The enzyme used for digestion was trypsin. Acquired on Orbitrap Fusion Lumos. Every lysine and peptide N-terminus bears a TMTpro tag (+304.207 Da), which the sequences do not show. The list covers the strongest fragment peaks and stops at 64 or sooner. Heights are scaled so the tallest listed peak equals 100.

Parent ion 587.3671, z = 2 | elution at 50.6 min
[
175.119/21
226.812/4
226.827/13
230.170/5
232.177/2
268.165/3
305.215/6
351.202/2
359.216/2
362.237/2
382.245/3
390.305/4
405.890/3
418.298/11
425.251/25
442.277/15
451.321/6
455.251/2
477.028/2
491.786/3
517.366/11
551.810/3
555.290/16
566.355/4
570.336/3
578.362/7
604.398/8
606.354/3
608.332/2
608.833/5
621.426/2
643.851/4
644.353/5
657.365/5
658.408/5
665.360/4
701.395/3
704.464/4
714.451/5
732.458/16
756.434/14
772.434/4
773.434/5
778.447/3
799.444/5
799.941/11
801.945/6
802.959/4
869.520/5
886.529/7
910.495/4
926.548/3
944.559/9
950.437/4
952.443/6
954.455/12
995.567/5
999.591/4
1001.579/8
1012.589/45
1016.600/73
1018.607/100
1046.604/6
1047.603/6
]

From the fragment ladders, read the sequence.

The precursor sits at m/z 587.3671 with charge 2+, so the neutral mass is 1172.720 Da.

y fragments, read from the C-terminus, starting with one water and one proton (19.018):
y1 175.119: +156.101 = R
y ion 442.277: +267.158 = a gap of unknown composition
y ion 570.336: +128.059 = Q
y ion 657.365: +87.029 = S
y ion 756.434: +99.069 = V
From: last y ion; to: whole peptide (MH+); difference: 417.29 = L/I with the terminal +304.21

b series (read from the N-terminus; start 1.007, a proton):
b1 418.298: +417.291 = L/I with the terminal +304.21
b2 517.366: +99.068 = V
b3 604.398: +87.032 = S
b4 732.458: +128.060 = Q
b6 886.529: +154.071 = a gap, perhaps G + P
Final b -> MH+ less water: 269.19 = a gap, perhaps L/I + R

Across the two ladders, b 886.529 to the complement of y 175.119: 113.09 = L/I

Putting the steps together: LVSQ<gap 154.071>LR. This is not a full sequence. Each L may be isoleucine.

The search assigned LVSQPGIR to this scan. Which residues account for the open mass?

154.071: PG, 154.074 by calculation
Total: 1172.720 Da calculated, 1172.720 Da from the precursor.

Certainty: 99%
Marked peaks: 175.119 is y1, 268.165 is internal PGI, 305.215 is intact tag, 390.305 is a1, 418.298 is b1, 425.251 is y4-NH3, 442.277 is y4, 517.366 is b2, 570.336 is y5, 578.362 is precursor-H2O++, 604.398 is b3, 657.365 is y6, 704.464 is a4, 714.451 is b4-H2O, 732.458 is b4, 756.434 is y7, 886.529 is b6